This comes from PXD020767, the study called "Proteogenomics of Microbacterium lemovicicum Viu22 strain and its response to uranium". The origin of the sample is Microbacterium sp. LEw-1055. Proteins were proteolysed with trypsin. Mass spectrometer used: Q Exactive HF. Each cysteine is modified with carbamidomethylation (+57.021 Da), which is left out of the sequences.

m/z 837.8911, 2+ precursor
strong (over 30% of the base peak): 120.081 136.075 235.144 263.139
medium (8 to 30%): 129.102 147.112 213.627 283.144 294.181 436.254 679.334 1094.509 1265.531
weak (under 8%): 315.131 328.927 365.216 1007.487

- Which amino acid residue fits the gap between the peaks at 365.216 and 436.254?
  gap=71.038; residue=alanine (A); residue mass=71.037

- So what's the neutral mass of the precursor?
  1673.768 Da. Working: subtract the proton mass 1.00728 from the m/z, then multiply by 2.

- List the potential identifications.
  VYFGNSGAEANEAAFK
Estimated probability: 99%
Not ruled out: none close

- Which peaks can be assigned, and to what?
  y1 (147.112), y2 (294.181), y3 (365.216), y4 (436.254), y6 (679.334), y11 (1094.509), b2 (263.139), y1-18 (129.102), a2 (235.144), internal-EAN (315.131), F immonium (120.081), Y immonium (136.075)

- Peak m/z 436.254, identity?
  Identity of m/z 436.254: y4 - the last 4 residues (AAFK), charge 1+.

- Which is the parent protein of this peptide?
  Acetylornithine aminotransferase (argD, A0A147F1T5, Microbacterium testaceum), residues 103 to 118.

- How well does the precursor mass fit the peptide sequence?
  m/z calculated: 837.8916. Resulting error: -0.5 ppm.